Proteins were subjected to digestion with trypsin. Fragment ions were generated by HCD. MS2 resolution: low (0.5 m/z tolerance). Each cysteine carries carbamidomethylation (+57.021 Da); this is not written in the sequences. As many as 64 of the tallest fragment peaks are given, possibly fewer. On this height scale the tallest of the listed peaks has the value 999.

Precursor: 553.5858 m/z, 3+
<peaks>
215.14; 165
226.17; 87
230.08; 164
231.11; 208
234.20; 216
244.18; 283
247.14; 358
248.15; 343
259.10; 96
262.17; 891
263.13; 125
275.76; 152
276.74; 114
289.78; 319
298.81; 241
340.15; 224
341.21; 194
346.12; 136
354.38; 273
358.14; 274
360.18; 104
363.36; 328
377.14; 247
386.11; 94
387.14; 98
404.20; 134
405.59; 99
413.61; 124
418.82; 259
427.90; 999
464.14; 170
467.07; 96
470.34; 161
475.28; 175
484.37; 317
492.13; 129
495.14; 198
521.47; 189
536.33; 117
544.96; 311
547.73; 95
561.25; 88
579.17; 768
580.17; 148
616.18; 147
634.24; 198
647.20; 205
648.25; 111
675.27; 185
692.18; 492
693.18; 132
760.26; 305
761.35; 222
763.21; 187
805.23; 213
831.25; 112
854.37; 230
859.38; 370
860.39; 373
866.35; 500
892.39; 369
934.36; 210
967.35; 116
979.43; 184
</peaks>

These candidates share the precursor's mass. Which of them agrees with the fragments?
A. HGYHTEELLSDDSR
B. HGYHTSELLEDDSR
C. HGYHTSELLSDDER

A. Matching b and y ions: 18 for A, 8 for B and 6 for C.

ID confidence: 0.99
Peak assignments:
262.17	y2
377.14	y3
492.13	y4
579.17	y5
692.18	y6
934.36	y8
358.14	b3
495.14	b4
298.81	b5++
363.36	b6++
854.37	b7
427.90	b7++
967.35	b8
484.37	b8++
360.18	y3-NH3
561.25	y5-H2O
675.27	y6-NH3
340.15	b3-H2O
418.82	b7-H2O++
547.73	prec-H2O+++
580.17	y5 13C
693.18	y6 13C